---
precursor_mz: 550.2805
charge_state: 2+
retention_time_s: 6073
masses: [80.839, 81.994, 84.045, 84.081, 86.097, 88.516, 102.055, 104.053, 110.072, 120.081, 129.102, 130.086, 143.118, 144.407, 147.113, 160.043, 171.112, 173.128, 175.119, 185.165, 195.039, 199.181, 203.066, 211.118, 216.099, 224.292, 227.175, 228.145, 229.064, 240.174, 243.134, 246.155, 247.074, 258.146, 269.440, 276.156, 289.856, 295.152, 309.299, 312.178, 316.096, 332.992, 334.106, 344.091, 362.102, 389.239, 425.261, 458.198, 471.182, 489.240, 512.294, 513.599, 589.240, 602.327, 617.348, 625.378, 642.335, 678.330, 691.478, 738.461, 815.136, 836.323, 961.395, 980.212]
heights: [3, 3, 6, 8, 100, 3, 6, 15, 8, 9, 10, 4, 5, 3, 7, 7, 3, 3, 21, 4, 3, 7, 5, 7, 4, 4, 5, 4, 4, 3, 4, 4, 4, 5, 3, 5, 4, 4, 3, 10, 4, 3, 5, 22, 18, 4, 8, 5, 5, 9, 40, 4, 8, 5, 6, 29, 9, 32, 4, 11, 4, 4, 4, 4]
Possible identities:
  [Formyl]-MSDLLSIHR [probable, 90%]
Formula: C46H78N14O15S; Calculated mass: 1098.5492 Da; Share of listed intensity explained: 56%; Bond coverage: 8 of 8; Protein: Uncharacterized oxidoreductase YjmC-like (LOC115587339, A0A671UD72); Position in protein: 292-300; Species: Sparus aurata; Precursor neutral mass: 1098.546 Da; Order not fixed by the main ion series: none
Annotated peaks: imm L/I = 86.097, imm M = 104.053, imm H = 110.072, b1 = 160.043, y1 = 175.119, internal-LL-CO = 199.181, internal-SD = 203.066, internal-LL = 227.175, b2-H2O = 229.064, b2 = 247.074, y2-NH3 = 295.152, y2 = 312.178, a3 = 334.106, b3-H2O = 344.091, b3 = 362.102, y3 = 425.261, y4 = 512.294, y5 = 625.378, y6 = 738.461

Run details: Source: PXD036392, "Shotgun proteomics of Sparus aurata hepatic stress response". Sample origin: Sparus aurata. Conditions of this sample: material: liver; trial: overcrowding; time: 54 days. enzyme=trypsin. MS instrument: Q Exactive.